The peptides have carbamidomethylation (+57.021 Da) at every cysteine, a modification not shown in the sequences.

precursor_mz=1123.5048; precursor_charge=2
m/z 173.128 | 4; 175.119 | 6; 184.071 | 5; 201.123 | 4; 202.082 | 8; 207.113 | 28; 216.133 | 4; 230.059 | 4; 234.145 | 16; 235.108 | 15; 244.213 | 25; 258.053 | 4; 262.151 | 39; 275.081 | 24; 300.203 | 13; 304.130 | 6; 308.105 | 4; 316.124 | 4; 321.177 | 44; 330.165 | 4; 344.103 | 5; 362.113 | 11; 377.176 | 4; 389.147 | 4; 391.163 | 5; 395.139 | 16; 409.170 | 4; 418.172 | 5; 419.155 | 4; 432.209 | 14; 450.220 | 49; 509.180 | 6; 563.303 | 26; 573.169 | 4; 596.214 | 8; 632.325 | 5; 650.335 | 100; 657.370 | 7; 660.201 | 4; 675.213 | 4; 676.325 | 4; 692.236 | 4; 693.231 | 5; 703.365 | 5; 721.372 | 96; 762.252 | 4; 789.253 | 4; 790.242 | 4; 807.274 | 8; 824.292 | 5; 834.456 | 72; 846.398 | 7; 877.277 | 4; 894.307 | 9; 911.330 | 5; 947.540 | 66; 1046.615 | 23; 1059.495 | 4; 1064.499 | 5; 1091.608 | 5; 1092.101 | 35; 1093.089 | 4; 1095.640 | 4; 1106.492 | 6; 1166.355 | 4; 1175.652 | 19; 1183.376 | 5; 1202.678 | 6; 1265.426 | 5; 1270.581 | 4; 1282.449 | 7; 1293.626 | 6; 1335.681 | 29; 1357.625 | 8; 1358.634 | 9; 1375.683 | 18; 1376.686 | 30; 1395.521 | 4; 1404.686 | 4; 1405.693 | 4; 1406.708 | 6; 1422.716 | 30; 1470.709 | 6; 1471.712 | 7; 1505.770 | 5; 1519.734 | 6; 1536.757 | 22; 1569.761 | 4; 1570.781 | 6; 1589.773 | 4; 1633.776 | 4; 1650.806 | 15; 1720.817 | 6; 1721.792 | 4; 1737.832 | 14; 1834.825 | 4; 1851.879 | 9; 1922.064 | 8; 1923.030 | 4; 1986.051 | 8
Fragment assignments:
- y2 +SK, 234.145
- y3 +S, 321.177
- y4 +E, 450.220
- y5 +I, 563.303
- y6 +S, 650.335
- y7 +A, 721.372
- y8 +L, 834.456
- y9 +L, 947.540
- y10 +V, 1046.615
- y11 +E, 1175.652
- y12 +C, 1335.681
- y13 +S, 1422.716
- y14 +N, 1536.757
- y15 +N, 1650.806
- y16 +S, 1737.832
- y17 +N, 1851.879
- b2 +SF, 235.108
- b3 +C, 395.139
- b4 +N, 509.180
- b5 +S, 596.214
- b7 +NN, 824.292
- b8 +S, 911.330
- y2-H2O, 216.133
- y4-H2O, 432.209
- y6-H2O, 632.325
- y7-H2O, 703.365
- y13-NH3, 1405.693
- y14-NH3, 1519.734
- y15-NH3, 1633.776
- y16-NH3, 1720.817
- b6-NH3, 693.231
- b7-NH3, 807.274
- b8-NH3, 894.307
- b10-NH3, 1183.376
- b11-NH3, 1282.449
- b12-NH3, 1395.521
- a2, 207.113
- SI-CO internal, 173.128
- NS-H2O internal, 184.071
- SI internal, 201.123
- NS internal, 202.082
- CN internal, 275.081
- FC internal, 308.105
- NSN internal, 316.124
- SIE internal, 330.165
- CNS-H2O internal, 344.103
- CNS internal, 362.113
- CEV internal, 389.147
- y13-NH3 M+1, 1406.708
Peptide matches:
  SFCNSNNSCEVLLASIESSK 99%
PTMs: only the fixed ones
Molecular formula: C91H148N26O36S2
Precursor mass error: -1.8 ppm
Intensity explained: 70%
From protein: Wntless-like transmembrane domain-containing protein (EHI_139040, C4M4J4)
Protein positions: 139-158
Precursor neutral mass: 2244.995 Da

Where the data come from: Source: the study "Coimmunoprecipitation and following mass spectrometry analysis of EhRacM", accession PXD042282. Derived from Entamoeba histolytica HM-1:IMSS. Sample details: strain: HM-1:IMSS; material: trophozoites; genotype: empty vector (pEhEx-HA mock); treatment: DSP crosslinking; medium: BIS medium; extract: anti-HA co-immunoprecipitation eluate. The proteins underwent trypsin digestion. Instrument | Orbitrap Fusion Lumos.